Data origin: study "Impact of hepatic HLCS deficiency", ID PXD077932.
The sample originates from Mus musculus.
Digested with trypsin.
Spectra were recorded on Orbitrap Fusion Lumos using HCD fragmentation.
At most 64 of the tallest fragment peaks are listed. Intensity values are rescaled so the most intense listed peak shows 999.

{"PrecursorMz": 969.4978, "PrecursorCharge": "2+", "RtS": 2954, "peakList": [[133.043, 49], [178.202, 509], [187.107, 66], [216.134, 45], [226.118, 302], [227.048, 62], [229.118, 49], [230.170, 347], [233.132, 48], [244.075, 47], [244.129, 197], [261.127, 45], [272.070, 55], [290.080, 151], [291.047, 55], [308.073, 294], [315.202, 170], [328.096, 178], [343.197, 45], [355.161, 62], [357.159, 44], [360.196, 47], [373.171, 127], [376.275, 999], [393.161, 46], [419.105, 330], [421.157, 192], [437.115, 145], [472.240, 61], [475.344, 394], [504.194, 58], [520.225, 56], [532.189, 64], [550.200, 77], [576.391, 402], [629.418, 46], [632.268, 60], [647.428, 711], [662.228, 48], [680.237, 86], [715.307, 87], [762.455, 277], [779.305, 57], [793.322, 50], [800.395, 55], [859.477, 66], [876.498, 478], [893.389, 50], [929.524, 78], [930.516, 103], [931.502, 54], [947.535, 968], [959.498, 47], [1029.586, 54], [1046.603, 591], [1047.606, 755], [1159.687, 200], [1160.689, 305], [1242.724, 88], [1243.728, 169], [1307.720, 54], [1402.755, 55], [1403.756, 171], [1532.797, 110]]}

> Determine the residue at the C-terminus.
Lysine, i.e. K.

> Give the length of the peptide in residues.
Number of residues: 16.

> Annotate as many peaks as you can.
- 133.043: immonium C(cam)
- 187.107: b2
- 216.134: a3
- 226.118: b3-H2O
- 229.118: internal VE
- 230.170: tag ion
- 233.132: internal M(ox)I-CO
- 244.129: b3
- 261.127: internal M(ox)I
- 272.070: internal EC(cam)-H2O
- 290.080: internal EC(cam)
- 308.073: internal C(cam)M(ox)
- 315.202: a4
- 343.197: b4
- 360.196: internal M(ox)IV
- 373.171: internal SGVE
- 376.275: y1
- 419.105: internal EC(cam)M(ox)-H2O
- 421.157: internal C(cam)M(ox)I
- 437.115: internal EC(cam)M(ox)
- 472.240: b5
- 475.344: y2
- 520.225: internal C(cam)M(ox)IV
- 550.200: internal EC(cam)M(ox)I
- 576.391: y3
- 629.418: y4-H2O
- 632.268: b6
- 647.428: y4
- 715.307: b7-CH4SO
- 762.455: y5
- 779.305: b7
- 859.477: y6-NH3
- 876.498: y6
- 929.524: y7-H2O
- 930.516: y7-NH3
- 947.535: y7
- 1029.586: y8-NH3
- 1046.603: y8
- 1047.606: y8 iso1
- 1159.687: y9
- 1242.724: y10-CH4SO
- 1402.755: y11-CH4SO

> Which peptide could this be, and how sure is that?
VSGVEC(cam)M(ox)IVANDATVK(tmt)
Chance of being right: 99%

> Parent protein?
Methylcrotonoyl-CoA carboxylase beta chain, mitochondrial (Mccc2, Q3ULD5), residues 126 to 141.